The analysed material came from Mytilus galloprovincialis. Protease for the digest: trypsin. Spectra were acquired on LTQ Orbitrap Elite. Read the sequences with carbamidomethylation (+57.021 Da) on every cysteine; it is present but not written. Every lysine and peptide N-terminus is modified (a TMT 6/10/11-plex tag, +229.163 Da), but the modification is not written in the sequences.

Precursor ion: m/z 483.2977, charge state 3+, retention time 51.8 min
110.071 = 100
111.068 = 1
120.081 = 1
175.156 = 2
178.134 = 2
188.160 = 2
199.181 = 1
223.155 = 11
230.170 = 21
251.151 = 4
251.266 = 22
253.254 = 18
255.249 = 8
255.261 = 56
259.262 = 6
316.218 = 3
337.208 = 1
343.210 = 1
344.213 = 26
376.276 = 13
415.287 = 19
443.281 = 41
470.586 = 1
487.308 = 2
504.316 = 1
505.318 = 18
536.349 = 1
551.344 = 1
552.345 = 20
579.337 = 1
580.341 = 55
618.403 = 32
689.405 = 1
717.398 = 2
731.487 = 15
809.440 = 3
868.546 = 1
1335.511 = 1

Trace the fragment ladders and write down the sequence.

Precursor m/z 483.2977 at 3+ works out to 1446.871 Da neutral mass.

Reading from the C-terminal end, the y series starts at water plus a proton (19.018):
y1 376.276: +357.258 = K(+229.16)
y2 505.318: +129.042 = E
y3 618.403: +113.085 = L/I
y4 731.487: +113.084 = L/I
y5 868.546: +137.059 = H
What is left from the last y ion to MH+: 579.33 = a gap, left open

For the b series, read from the N-terminus and start from a proton (1.007):
b1 344.213: +343.206 = N with the terminal +229.16
b2 443.281: +99.068 = V
b3 580.341: +137.060 = H
b4 717.398: +137.057 = H

It matches NVHHIIEK, which is 1446.871 Da by calculation. Caveat: nothing in these steps tells L from I.

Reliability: high, 99%
Peak identities:
H immonium	110.071
b3	580.341
b2	443.281
y3	618.403
b1	344.213
whole tag	230.170
a3	552.345
a2	415.287
y2	505.318
y4	731.487
y1	376.276
internal HI-CO	223.155
internal HI	251.151
a1	316.218
y2-H2O	487.308
b4	717.398
a4	689.405
y5	868.546